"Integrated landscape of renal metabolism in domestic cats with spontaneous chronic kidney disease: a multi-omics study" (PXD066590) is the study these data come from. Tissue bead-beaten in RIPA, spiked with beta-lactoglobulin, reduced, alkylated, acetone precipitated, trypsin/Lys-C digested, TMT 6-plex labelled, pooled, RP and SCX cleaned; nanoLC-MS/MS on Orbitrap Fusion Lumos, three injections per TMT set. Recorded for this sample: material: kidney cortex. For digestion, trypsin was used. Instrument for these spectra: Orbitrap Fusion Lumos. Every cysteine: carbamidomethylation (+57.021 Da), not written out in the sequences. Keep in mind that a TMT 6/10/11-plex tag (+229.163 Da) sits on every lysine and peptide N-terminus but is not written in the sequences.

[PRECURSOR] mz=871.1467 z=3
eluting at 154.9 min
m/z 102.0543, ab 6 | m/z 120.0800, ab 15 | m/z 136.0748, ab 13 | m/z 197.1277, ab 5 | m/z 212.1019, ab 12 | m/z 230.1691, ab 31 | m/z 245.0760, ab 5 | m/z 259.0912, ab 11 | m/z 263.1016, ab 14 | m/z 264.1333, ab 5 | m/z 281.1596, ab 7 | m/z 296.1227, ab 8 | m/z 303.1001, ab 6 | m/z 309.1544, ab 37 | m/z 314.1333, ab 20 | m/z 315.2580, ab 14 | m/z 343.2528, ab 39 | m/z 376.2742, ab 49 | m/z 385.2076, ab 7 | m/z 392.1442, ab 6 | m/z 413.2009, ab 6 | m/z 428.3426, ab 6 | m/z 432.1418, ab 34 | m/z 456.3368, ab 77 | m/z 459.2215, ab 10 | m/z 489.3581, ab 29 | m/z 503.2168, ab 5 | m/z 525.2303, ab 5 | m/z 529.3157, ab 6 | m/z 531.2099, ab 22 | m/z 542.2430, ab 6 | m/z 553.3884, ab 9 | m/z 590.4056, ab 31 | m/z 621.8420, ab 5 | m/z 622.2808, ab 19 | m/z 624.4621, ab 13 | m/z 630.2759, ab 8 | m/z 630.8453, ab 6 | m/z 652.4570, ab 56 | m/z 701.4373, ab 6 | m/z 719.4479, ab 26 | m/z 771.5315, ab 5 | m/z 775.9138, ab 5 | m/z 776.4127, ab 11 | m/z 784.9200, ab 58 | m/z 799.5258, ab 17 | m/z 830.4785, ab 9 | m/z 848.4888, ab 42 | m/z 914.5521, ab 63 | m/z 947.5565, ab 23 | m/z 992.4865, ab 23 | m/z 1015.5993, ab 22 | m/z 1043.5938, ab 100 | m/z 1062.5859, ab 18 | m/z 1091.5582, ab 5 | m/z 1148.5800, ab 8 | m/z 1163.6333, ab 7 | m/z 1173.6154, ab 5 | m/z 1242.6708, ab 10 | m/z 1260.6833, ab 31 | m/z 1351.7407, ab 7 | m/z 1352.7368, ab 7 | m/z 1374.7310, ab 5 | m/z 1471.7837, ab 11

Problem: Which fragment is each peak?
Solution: immonium E 102.0543; immonium F 120.0800; internal PV 197.1277; internal PN 212.1019; cleaved tag 230.1691; internal DE 245.0760; internal EE 259.0912; internal FD 263.1016; internal PTD-H2O 296.1227; internal PPN 309.1544; internal PTD 314.1333; a1 315.2580; b1 343.2528; y1 376.2742; internal FDE 392.1442; internal PTDV 413.2009; a2 428.3426; b2 456.3368; internal PVFD 459.2215; y2 489.3581; internal PNPTD 525.2303; internal PTDVE 542.2430; b3 553.3884; y3 590.4056; y9-H2O++ 621.8420; internal PPNPTD 622.2808; a4 624.4621; y9++ 630.8453; b4 652.4570; y4-H2O 701.4373; y4 719.4479; a5 771.5315; y12-H2O++ 775.9138; y12-NH3++ 776.4127; y12++ 784.9200; b5 799.5258; y5-H2O 830.4785; y5 848.4888; b6 914.5521; y6 947.5565; a7 1015.5993; b7 1043.5938; y7 1062.5859; y8 1163.6333; y9-H2O 1242.6708; y9 1260.6833; b10 1351.7407; b10 iso1 1352.7368; y10 1374.7310; y11 1471.7837

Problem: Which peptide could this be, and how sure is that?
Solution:
* ILPVFDEPPNPTDVEETLK, near certain, 99%

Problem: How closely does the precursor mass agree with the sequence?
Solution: theoretical_mz=871.1472; error=-0.6 ppm.

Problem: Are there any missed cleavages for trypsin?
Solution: Missed sites: 0.